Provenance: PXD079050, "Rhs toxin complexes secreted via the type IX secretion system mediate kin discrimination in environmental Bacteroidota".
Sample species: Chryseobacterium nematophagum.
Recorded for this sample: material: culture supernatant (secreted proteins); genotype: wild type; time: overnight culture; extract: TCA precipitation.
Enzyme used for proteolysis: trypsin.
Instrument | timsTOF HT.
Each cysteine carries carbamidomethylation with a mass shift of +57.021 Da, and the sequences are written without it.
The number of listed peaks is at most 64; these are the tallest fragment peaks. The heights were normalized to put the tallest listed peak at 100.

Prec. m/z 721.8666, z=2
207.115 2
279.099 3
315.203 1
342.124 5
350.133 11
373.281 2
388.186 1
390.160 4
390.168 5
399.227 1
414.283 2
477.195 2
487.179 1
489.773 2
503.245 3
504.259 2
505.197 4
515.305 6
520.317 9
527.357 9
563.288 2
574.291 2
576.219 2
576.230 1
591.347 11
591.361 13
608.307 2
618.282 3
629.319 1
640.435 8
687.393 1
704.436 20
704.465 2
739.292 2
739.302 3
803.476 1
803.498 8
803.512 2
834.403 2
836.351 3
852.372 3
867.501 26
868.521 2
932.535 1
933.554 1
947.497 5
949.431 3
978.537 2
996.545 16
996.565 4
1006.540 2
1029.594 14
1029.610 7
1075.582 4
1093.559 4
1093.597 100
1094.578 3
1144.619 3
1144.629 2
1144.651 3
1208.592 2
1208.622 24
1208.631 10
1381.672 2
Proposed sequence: AYDPEYIAM(ox)LLK (secure, 99%)
Modified residues: oxidation on M9 | Precursor error: +1.6 ppm | Matched intensity: 70% | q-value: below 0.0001 | Protein match: T9SS C-terminal target domain-containing protein (D1632_11065, A0A3M7LF51) | Residues: 235-246 | Organism: Chryseobacterium nematophagum | Order not shown by the fragments: A1-Y2, L10-K12
Labelled peaks: 373.281 (y3) | 520.317 (y4) | 591.347 (y5) | 704.436 (y6) | 867.501 (y7) | 996.545 (y8) | 1093.597 (y9) | 1208.622 (y10) | 350.133 (b3) | 576.230 (b5) | 739.292 (b6) | 852.372 (b7) | 527.357 (y5-CH4SO) | 640.435 (y6-CH4SO) | 803.498 (y7-CH4SO) | 978.537 (y8-H2O) | 489.773 (y8-H2O++) | 1029.594 (y9-CH4SO) | 1075.582 (y9-H2O) | 1144.619 (y10-CH4SO) | 207.115 (a2) | 279.099 (int YD) | 390.168 (int PEY) | 574.291 (int PEYIA)